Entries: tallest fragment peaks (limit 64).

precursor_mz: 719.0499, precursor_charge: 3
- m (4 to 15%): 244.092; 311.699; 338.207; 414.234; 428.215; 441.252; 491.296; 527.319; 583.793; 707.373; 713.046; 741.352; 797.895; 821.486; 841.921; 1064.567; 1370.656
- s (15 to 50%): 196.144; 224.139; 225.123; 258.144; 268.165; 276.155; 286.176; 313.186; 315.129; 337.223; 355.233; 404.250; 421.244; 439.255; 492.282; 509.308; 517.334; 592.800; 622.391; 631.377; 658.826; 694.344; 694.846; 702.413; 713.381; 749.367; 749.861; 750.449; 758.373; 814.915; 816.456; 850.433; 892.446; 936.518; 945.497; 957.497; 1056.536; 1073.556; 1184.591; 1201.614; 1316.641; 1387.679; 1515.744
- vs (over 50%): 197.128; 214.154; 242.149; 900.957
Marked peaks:
276.155 y2 +EK
404.250 y3 +K
517.334 y4 +L
631.377 y5 +N
702.413 y6 +A
816.456 y7 +N
945.497 y8 +E
1073.556 y9 +Q
1201.614 y10 +Q
1316.641 y11 +D
658.826 y11++
1387.679 y12 +A
694.344 y12++
1515.744 y13 +Q
758.373 y13++
814.915 y14++ +L
850.433 y15++ +A
900.957 y16++ +T
957.497 y17++ +L
242.149 b2 +QL
355.233 b3 +L
527.319 b5 +TA
258.144 y2-H2O
1056.536 y9-NH3
1184.591 y10-NH3
592.800 y10-NH3++
1370.656 y12-NH3
749.367 y13-H2O++
749.861 y13-NH3++
841.921 y15-NH3++
892.446 y16-NH3++
224.139 b2-H2O
225.123 b2-NH3
337.223 b3-H2O
338.207 b3-NH3
439.255 b4-NH3
509.308 b5-H2O
622.391 b6-H2O
750.449 b7-H2O
821.486 b8-H2O
936.518 b9-H2O
1064.567 b10-H2O
214.154 a2
713.046 precursor-H2O+++
713.381 precursor-NH3+++
244.092 internal DQ
268.165 internal LTA-H2O
286.176 internal LTA
313.186 internal ALQ
315.129 internal QAD
414.234 internal TALQ
428.215 internal LQAD
694.846 y12++ iso1
Candidate sequences:
1) QLLTALQADQQENANLKEK: confident, 99%
Modifications: none; Elemental formula: C91H155N27O33; Monoisotopic mass: 2154.1281 Da; Mass error: -0.1 ppm; Share of listed intensity explained: 86%; Source protein: Putative calcium ion binding protein (CTHT_0015240, G0S1Y0); Protein positions: 616-634; Residues the ladder does not order: Q1-L2, E18-K19

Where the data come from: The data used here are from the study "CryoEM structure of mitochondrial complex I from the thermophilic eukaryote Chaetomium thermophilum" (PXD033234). The analysed material came from Thermochaetoides thermophila. The sample: material: purified mitochondrial complex I. Proteins were cut into peptides with trypsin. Acquisition: HCD on Orbitrap Fusion Lumos.